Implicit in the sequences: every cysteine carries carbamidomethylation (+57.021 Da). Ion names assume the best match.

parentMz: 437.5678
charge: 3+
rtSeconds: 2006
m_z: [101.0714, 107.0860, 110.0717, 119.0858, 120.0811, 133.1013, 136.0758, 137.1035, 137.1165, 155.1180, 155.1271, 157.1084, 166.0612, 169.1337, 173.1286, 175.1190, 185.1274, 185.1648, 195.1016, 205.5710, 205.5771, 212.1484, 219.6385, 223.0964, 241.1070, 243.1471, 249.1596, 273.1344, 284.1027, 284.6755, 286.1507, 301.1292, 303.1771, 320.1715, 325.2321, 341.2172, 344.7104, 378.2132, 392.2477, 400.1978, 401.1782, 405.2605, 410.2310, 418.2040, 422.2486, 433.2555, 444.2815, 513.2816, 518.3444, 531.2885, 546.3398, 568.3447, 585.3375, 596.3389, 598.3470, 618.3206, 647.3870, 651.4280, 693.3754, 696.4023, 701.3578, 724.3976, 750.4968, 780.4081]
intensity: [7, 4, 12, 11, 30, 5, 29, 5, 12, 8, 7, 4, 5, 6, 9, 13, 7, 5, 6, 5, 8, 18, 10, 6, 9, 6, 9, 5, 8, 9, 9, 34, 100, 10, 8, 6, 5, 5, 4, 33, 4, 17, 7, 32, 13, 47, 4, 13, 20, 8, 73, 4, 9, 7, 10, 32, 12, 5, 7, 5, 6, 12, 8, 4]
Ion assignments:
175.1190 → y1 +R
303.1771 → y2 +Q
418.2040 → y3 +D
531.2885 → y4 +I
618.3206 → y5 +S
320.1715 → b2 +RY
433.2555 → b3 +L
546.3398 → b4 +L
693.3754 → b5 +M[Oxidation]
780.4081 → b6 +S
157.1084 → y1-18
286.1507 → y2-17
400.1978 → y3-18
401.1782 → y3-17
513.2816 → y4-18
701.3578 → y6-64
405.2605 → a3
518.3444 → a4
101.0714 → imm Q
136.0758 → imm Y
Top candidate: RYLLM[Oxidation]SIDQR (firm, 99%)
Share of listed intensity explained: 55%
Protein match: Small ribosomal subunit protein uS15m (MRPS15, P82914)
Residues: 154-163
Neutral mass: 1309.682 Da
Residues whose order the peaks leave open: R1-Y2

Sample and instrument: The sample derives from Homo sapiens. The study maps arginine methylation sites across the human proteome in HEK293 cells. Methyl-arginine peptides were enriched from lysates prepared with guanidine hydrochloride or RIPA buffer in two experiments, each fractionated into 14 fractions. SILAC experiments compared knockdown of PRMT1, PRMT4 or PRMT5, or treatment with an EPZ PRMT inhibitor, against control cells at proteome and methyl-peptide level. The digesting enzyme was trypsin. The method of fragmentation was HCD.